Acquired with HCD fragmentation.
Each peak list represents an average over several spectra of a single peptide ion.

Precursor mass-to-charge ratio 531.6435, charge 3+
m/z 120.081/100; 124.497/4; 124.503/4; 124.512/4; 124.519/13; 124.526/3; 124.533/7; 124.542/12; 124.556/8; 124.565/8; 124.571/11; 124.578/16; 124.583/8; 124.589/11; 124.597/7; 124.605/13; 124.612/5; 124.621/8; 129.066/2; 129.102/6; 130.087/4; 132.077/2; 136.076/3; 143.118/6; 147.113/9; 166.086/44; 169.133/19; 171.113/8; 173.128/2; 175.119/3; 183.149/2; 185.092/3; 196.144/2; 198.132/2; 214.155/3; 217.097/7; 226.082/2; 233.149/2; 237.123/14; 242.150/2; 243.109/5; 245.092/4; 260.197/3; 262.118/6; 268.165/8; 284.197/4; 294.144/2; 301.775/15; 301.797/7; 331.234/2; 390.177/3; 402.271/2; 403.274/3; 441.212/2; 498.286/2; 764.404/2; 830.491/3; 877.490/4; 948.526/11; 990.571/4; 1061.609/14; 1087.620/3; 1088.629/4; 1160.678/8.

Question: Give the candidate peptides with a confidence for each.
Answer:
- VAILNGAHTALVPVAF (confidence 0.99)

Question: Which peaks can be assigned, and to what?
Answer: 120.081 is imm(F), 129.066 is int(GA), 143.118 is a2, 166.086 is y1, 171.113 is b2, 237.123 is y2, 243.109 is int(NGA), 268.165 is int(PVA), 284.197 is b3, 877.490 is b9, 948.526 is b10, 1061.609 is b11, 1160.678 is b12

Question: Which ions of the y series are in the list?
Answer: y1 and y2.